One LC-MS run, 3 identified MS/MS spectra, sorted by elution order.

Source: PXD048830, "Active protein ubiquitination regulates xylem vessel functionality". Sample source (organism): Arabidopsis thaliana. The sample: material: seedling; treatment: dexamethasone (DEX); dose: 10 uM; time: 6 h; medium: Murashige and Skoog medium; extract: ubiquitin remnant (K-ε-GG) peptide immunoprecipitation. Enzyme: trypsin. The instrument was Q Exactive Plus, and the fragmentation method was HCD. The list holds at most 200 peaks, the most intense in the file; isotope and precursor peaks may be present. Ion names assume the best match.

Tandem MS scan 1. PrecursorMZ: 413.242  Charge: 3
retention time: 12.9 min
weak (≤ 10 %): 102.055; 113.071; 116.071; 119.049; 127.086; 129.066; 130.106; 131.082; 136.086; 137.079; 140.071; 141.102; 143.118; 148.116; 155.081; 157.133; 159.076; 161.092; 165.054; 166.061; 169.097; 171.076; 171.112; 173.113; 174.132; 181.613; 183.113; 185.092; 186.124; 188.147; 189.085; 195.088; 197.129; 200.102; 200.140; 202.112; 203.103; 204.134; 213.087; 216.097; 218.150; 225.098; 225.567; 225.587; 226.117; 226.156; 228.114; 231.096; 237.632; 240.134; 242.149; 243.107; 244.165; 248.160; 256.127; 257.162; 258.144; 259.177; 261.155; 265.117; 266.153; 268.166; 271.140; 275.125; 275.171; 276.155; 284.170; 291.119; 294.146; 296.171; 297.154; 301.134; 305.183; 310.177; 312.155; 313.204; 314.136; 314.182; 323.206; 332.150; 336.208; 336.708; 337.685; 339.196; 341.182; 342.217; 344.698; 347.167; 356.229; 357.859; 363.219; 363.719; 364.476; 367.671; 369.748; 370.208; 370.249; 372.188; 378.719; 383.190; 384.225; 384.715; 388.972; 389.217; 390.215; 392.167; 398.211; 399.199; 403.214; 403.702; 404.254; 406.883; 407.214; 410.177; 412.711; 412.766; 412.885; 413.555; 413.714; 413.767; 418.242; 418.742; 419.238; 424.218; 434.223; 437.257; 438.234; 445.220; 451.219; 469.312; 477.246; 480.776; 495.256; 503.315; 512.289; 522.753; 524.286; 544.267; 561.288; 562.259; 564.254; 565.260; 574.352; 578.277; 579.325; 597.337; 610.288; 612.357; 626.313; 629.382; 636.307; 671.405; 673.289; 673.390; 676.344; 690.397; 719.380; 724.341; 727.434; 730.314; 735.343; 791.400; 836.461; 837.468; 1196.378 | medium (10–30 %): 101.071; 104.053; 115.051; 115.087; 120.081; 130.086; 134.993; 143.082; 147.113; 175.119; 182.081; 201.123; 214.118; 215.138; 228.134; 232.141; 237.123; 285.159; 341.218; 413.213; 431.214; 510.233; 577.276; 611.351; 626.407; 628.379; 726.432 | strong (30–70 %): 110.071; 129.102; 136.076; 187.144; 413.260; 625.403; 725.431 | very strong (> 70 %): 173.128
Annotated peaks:
y1 +K 147.113
y2 +A 218.150
y5 +PK[GG]A 628.379
y6 +P 725.431
y6++ 363.219
b2 +AA 143.082
b3 +A 214.118
b4 +A 285.159
b5 +V 384.225
b6 +Q 512.289
y1-H2O 129.102
y1-NH3 130.086
y2-H2O 200.140
y2-NH3 201.123
y5-NH3 611.351
y7-NH3 836.461
b6-NH3 495.256
a2 115.087
a3 186.124
a4 257.162
a5 356.229
internal-AAV 242.149
internal-AAVQ 370.208
internal-PPK[GG]AA 579.325
Imm-Q 101.071
y1-H2O isotope 130.106
y1 isotope 148.116
y6++ isotope 363.719
y5-NH3 isotope 612.357
y5 isotope 629.382
y6 isotope 726.432
y6 2nd isotope 727.434
y7-NH3 isotope 837.468
Best candidate: AAAAVQPPK[GG]AAK selected as M+1 - 99%
PTMs: a diglycine remnant of ubiquitin on K9 | Molecular formula: C54H93N17O16 | Taxon: Arabidopsis thaliana

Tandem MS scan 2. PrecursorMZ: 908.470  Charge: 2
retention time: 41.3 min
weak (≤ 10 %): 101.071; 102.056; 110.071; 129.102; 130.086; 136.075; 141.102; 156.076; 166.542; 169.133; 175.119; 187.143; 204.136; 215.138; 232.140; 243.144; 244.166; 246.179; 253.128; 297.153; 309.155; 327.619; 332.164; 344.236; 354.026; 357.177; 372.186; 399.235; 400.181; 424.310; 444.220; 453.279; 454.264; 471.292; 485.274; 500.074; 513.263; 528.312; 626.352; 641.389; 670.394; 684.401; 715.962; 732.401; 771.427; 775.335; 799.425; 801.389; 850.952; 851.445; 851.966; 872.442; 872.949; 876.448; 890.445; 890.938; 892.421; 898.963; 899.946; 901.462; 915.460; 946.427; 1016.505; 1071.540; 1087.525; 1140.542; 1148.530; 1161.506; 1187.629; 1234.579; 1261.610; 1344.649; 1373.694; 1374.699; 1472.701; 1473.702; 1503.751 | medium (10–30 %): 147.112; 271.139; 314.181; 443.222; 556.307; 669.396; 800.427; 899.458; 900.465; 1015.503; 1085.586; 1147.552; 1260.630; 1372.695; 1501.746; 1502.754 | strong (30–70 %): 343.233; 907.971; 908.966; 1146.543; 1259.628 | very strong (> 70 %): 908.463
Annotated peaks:
y1 +K 147.112
y2 +V 246.179
y3 +P 343.233
y4 +Q 471.292
y6 +NV 684.401
y7 +S 771.427
y9 +DE 1015.503
y10 +M 1146.543
y11 +L 1259.628
y12 +I 1372.695
y13 +E 1501.746
y14++ +K[GG] 872.442
b2 +AK[GG] 314.181
b3 +E 443.222
b4 +I 556.307
b5 +L 669.396
b6 +M 800.427
b7 +D 915.460
b11 1344.649
b12 +Q 1472.701
y1-H2O 129.102
y1-NH3 130.086
y4-H2O 453.279
y4-NH3 454.264
b2-NH3 297.153
a4 528.312
prec-H2O++ 898.963
prec-NH3++ 899.458
prec++ 907.971
internal-K[GG]E 372.186
internal-K[GG]EI 485.274
Imm-Q 101.071
Imm-E 102.056
y3 isotope 344.236
b5 isotope 670.394
y14++ isotope 872.949
y9 isotope 1016.505
y10 isotope 1147.552
y11 isotope 1260.630
y12 isotope 1373.694
y12 2nd isotope 1374.699
b12 isotope 1473.702
y13 isotope 1502.754
y13 2nd isotope 1503.751
Best candidate: AK[GG]EILMDESNVQPVK selected as M+1 - 99%
PTMs: a diglycine remnant of ubiquitin on K2 | Molecular formula: C77H131N21O27S

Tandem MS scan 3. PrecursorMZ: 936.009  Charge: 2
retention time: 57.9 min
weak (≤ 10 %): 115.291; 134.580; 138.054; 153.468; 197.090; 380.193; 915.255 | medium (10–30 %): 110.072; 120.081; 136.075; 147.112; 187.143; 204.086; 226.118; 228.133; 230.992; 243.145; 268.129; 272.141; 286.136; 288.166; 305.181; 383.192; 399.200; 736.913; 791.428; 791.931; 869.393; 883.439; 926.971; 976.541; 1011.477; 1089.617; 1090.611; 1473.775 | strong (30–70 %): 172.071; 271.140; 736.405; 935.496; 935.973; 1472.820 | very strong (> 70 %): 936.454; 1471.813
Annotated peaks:
y1 +K 147.112
y3 +TG 305.181
y8 976.541
y9 +L 1089.617
y13 1471.813
y13++ 736.405
b2 +GN 172.071
b3 +V 271.140
b4 +Q 399.200
y14-H2O++ 791.428
y14-NH3++ 791.931
a3 243.145
prec++ 935.496
internal-QP 226.118
internal-VQ 228.133
internal-PDAV 383.192
b3 isotope 272.141
y13++ isotope 736.913
y13 isotope 1472.820
Best candidate: GNVQPDAVLQTVTK[GG]TGK selected as M+1 - 90%
PTMs: a diglycine remnant of ubiquitin on K14 | Molecular formula: C79H136N24O28